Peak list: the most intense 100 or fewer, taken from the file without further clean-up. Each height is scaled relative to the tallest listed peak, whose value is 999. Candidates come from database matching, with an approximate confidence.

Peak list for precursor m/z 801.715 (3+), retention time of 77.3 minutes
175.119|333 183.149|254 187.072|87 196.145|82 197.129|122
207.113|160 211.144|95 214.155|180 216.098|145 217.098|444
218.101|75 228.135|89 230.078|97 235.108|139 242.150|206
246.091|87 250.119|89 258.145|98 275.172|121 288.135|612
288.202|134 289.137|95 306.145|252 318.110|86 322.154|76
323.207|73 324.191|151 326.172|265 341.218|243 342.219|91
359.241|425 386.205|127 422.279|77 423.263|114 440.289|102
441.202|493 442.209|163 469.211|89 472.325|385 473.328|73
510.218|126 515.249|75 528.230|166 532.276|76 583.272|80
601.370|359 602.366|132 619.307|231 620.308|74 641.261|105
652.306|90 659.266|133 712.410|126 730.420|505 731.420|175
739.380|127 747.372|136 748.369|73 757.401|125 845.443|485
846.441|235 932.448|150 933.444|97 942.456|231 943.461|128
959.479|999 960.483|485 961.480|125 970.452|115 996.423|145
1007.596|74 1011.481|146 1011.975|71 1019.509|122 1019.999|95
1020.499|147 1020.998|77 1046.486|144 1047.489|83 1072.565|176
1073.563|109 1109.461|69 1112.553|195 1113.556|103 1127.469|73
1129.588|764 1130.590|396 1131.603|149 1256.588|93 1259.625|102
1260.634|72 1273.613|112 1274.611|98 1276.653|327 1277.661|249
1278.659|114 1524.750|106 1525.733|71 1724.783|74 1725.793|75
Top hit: FSAYPIDDSMFGLNDEEIALR
P(correct): 99%
Modified residues: none | Calculated mass: 2402.1100 Da | Intensity explained: 67% | Bond coverage: 16 of 20 | Measured neutral mass: 2402.123 Da | Cleavage: one end was not made by the enzyme | Residues the ladder does not order: F1-S2, P5-I6, D7-S9
Annotation:
175.119 y1
288.202 y2
359.241 y3
472.325 y4
601.370 y5
730.420 y6
845.443 y7
959.479 y8
1072.565 y9
1129.588 y10
1276.653 y11
1724.783 y15
235.108 b2
306.145 b3
469.211 b4
996.423 b9
1127.469 b10
712.410 y6-H2O
942.456 y8-NH3
1112.553 y10-NH3
1259.625 y11-NH3
217.098 b2-H2O
288.135 b3-H2O
1109.461 b10-H2O
207.113 a2
183.149 int(PI-CO)
211.144 int(PI)
228.135 int(LN)
230.078 int(ND)
326.172 int(PID)
441.202 int(PIDD)
528.230 int(PIDDS)
218.101 b2-H2O 13C
289.137 b3-H2O 13C
442.209 int(PIDD) 13C
473.328 y4 13C
731.420 y6 13C
846.441 y7 13C
943.461 y8-NH3 13C
960.483 y8 13C
961.480 y8 13C2
1073.563 y9 13C
1113.556 y10-NH3 13C
1130.590 y10 13C
1131.603 y10 13C2
1260.634 y11-NH3 13C
1277.661 y11 13C
1278.659 y11 13C2
1725.793 y15 13C

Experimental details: The peptides come from proteins digested with trypsin. MS2 fragmentation method: HCD.